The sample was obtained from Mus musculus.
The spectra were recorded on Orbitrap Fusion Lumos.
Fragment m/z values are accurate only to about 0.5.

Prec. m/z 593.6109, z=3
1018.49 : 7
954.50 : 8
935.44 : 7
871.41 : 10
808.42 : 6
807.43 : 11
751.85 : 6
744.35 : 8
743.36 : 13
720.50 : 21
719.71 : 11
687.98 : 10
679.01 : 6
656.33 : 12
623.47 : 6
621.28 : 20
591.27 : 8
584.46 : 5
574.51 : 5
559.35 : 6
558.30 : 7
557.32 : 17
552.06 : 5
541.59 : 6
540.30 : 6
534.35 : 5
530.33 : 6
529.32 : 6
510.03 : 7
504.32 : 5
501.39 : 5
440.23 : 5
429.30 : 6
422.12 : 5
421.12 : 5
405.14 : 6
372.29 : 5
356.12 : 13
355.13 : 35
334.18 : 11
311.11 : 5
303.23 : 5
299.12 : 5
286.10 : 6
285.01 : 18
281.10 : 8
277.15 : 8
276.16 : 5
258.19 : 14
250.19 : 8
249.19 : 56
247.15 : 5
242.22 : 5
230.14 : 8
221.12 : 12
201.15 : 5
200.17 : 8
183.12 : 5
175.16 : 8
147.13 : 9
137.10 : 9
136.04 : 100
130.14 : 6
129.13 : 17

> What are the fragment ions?
147.13 → y1 +K
303.23 → y2 +R
621.28 → y5 +GNM[Oxidation]
720.50 → y6 +V
807.43 → y7 +S
935.44 → y8 +Q
623.47 → y10++ +YM[Oxidation]
687.98 → y11++ +E
751.85 → y13++ +GA
277.15 → b2 +YL
334.18 → b3 +G
405.14 → b4 +A
534.35 → b5 +E
530.33 → b9++
129.13 → y1-H2O
954.50 → b8-H2O
656.33 → b12-H2O++
249.19 → a2
136.04 → immonium Y

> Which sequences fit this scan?
YLGAEYM[Oxidation]QSVGNM[Oxidation]RK
Match confidence: very strong

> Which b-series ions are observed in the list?
b2, b3, b4, b5 and b9.

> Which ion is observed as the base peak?
m/z 136.04: immonium Y, the immonium ion of tyrosine.